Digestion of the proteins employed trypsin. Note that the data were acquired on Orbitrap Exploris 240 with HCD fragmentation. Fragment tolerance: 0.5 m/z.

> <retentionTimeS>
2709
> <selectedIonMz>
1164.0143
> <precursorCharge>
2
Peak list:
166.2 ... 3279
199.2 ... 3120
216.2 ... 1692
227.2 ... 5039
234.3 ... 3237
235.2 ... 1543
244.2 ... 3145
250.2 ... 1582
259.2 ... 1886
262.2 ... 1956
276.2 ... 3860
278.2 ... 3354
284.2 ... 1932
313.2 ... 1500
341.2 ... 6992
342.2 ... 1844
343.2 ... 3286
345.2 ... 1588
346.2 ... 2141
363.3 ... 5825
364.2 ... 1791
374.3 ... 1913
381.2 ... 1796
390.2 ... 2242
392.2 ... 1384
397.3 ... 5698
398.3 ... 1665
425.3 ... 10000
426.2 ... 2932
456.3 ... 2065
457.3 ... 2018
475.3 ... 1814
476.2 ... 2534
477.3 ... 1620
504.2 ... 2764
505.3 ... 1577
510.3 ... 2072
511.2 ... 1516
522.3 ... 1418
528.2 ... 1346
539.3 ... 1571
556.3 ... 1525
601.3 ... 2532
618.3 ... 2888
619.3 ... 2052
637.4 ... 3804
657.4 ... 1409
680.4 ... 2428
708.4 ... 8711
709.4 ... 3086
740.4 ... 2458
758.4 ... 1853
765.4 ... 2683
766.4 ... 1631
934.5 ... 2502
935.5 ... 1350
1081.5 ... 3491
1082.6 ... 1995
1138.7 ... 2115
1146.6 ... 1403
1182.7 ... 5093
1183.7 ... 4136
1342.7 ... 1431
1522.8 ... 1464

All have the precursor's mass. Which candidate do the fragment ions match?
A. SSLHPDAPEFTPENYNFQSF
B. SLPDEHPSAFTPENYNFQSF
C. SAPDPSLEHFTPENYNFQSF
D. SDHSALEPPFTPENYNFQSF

A fits best. Matched b and y ion counts: 11 for A, 7 for B, 8 for C and 8 for D.

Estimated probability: 99%
Peak assignments:
166.2 → y1
381.2 → y3
528.2 → y4
425.3 → b4
522.3 → b5
637.4 → b6
708.4 → b7
934.5 → b9
1081.5 → b10
1182.7 → b11
363.3 → y3-H2O
510.3 → y4-H2O
504.2 → b5-H2O
397.3 → a4
680.4 → a7
1522.8 → b14 or y12
426.2 → b4 13C
709.4 → b7 13C
935.5 → b9 13C
1082.6 → b10 13C
1183.7 → b11 13C